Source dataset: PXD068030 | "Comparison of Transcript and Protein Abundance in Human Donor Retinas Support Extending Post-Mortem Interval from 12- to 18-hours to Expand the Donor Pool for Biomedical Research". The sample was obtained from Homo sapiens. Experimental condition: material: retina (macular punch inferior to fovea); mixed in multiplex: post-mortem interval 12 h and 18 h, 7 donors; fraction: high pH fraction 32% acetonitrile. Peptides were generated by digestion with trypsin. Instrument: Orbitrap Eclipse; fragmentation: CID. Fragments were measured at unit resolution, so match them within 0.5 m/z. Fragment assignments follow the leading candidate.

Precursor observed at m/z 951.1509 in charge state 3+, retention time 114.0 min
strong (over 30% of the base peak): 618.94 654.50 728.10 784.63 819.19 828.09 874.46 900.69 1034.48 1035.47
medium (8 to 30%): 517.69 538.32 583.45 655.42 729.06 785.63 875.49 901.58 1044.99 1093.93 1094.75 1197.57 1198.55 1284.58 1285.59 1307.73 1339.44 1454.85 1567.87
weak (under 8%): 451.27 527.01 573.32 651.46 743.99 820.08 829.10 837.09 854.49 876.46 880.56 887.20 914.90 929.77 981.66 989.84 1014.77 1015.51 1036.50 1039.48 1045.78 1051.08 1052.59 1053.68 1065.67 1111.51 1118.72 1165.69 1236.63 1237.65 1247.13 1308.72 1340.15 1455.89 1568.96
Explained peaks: 573.32 (y5), 874.46 (y8 +PGM(+15.99)), 1034.48 (y9 +C(+57.02)), 1197.57 (y10 +Y), 1284.58 (y11 +S), 900.69 (y16++), 1051.08 (y19++ +ETA), 880.56 (b5), 981.66 (b6 +T), 1052.59 (b7 +A), 1165.69 (b8 +L), 583.45 (b8++), 618.94 (b9++ +A), 1307.73 (b10 +A), 654.50 (b10++), 1454.85 (b11 +F), 728.10 (b11++), 1567.87 (b12 +L), 784.63 (b12++), 828.09 (b13++ +S), 1247.13 (b20++), 1339.44 (b22++ +AL), 819.19 (b13-H2O++), 875.49 (y8 13C), 1035.47 (y9 13C), 1198.55 (y10 13C), 1285.59 (y11 13C), 1308.72 (b10 13C), 1455.89 (b11 13C), 1568.96 (b12 13C)
Suggested sequence: (+304.21)-GLFEETALAAFLSYC(+57.02)PGM(+15.99)DVALR
Est. probability: 80%
Also possible: (+304.21)-GLFEETALAAFLSYC(+57.02)P(+15.99)GMDVALR (prob. 15%)
Protein: Sodium/potassium-transporting ATPase subunit alpha-3 (ATP1A3, P13637)
Protein positions: 947-969
Species: Homo sapiens
Precursor neutral mass: 2850.431 Da